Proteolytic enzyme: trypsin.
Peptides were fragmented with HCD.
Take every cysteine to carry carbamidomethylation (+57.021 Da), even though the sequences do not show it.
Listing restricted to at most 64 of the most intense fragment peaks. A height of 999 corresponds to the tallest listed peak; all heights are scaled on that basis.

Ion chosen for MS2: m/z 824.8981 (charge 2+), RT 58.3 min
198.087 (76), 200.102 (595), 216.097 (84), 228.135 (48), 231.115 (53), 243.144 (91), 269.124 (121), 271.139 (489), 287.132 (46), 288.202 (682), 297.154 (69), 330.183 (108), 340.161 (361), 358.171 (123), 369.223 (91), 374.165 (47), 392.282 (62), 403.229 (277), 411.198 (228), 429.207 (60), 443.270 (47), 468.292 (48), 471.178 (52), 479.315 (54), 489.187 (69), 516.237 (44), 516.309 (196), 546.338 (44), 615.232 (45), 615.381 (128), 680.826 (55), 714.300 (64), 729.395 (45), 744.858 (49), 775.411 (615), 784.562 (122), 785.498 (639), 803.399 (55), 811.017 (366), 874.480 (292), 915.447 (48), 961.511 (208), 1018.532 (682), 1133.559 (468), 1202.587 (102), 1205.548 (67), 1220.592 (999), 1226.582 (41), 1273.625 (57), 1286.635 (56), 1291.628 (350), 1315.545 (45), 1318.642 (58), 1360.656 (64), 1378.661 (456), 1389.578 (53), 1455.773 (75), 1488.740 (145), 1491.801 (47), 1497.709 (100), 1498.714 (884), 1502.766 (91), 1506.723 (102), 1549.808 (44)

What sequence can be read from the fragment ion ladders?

A precursor at m/z 824.8981 with charge 2+ means a neutral mass of 1647.782 Da.

We read the y series from the C-terminus, starting from water plus a proton (19.018):
y2 288.202: +269.184 = a gap consistent with L/I + R
y3 403.229: +115.027 = D
y4 516.309: +113.080 = L/I
y5 615.381: +99.072 = V
y6 775.411: +160.030 = C(+57.02)
y7 874.480: +99.069 = V
y8 961.511: +87.031 = S
y9 1018.532: +57.021 = G
y10 1133.559: +115.027 = D
y11 1220.592: +87.033 = S
y12 1291.628: +71.036 = A
y13 1378.661: +87.033 = S
y(n) 1506.723: +128.062 = a gap consistent with Q, or A + G
Difference between MH+ and the last y ion: 142.07 = tentatively A + A

The b ladder begins at 1.007 (a proton) and is read from the N-terminus:
b2 200.102: +199.095 = a gap consistent with A + Q
b3 271.139: +71.037 = A
b4 358.171: +87.032 = S
b5 429.207: +71.036 = A
b6 516.237: +87.030 = S

Between the cleavages of b 200.102 and y 1506.723, by the precursor mass: 57.03 = G

What the steps support is [142.07 Da]GASASDGSVCVLD[269.184 Da]; they leave the rest open. Leu and Ile weigh the same, so both are written L.

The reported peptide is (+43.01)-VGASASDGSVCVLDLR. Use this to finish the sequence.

Gap 142.07 -> (+43.01)-V (142.074)
Gap 269.184 -> LR (269.185)
Its calculated mass is 1647.789 Da, and the precursor gives 1647.782.

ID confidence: firm, 99%
Ions assigned: int. GAS-H2O = 198.09, b2 = 200.10, int. GAS = 216.10, a3 = 243.14, b3 = 271.14, int. GASA = 287.13, y2 = 288.20, b4-H2O = 340.16, b4 = 358.17, y3 = 403.23, b5-H2O = 411.20, b5 = 429.21, b6 = 516.24, y4 = 516.31, y5 = 615.38, y13-H2O++ = 680.83, y15-H2O++ = 744.86, y6 = 775.41, y7 = 874.48, y8 = 961.51, y9 = 1018.53, y10 = 1133.56, y11-H2O = 1202.59, y11 = 1220.59, y12-H2O = 1273.63, y12 = 1291.63, y13-H2O = 1360.66, y13 = 1378.66, y15 = 1506.72